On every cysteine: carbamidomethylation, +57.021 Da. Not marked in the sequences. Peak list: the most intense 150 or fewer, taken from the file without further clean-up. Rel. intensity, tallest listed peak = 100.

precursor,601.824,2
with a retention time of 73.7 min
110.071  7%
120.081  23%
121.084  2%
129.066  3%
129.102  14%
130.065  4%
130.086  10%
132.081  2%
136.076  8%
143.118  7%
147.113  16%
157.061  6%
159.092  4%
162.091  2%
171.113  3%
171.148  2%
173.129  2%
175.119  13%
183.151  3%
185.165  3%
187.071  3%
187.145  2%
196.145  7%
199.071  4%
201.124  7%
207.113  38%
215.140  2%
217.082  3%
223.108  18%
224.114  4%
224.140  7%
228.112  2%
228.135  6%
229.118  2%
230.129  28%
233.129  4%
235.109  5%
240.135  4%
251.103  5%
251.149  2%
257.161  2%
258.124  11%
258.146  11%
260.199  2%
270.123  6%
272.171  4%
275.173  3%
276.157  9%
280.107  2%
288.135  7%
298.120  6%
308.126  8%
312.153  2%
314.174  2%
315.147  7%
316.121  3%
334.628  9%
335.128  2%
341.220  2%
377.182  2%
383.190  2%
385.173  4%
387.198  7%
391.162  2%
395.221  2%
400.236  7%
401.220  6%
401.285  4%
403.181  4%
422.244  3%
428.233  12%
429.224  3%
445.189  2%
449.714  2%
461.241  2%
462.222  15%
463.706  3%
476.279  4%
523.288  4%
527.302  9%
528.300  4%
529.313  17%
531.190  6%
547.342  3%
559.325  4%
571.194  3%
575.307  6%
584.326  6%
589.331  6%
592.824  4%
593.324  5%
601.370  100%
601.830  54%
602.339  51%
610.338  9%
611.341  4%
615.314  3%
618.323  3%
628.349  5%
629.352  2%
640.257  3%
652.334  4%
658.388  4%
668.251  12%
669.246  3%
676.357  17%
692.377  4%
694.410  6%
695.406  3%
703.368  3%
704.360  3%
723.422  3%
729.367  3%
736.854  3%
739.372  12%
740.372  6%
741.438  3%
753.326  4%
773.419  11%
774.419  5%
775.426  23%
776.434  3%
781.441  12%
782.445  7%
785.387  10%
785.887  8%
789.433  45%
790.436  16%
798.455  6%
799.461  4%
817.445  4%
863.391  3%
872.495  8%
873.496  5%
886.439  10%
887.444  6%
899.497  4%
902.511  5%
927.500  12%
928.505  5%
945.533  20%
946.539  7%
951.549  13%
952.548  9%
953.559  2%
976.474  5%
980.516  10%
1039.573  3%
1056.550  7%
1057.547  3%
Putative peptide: none found
Observed mass: 1201.633 Da

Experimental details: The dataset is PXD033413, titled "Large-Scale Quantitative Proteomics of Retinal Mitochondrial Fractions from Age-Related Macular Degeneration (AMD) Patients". The sample under study is from Homo sapiens. Sample details: material: retinal pigment epithelium, organelle-enriched fraction; clinical group: early AMD (Minnesota Grading System stage 2). The peptides come from proteins digested with trypsin. Measured on Orbitrap Fusion Lumos.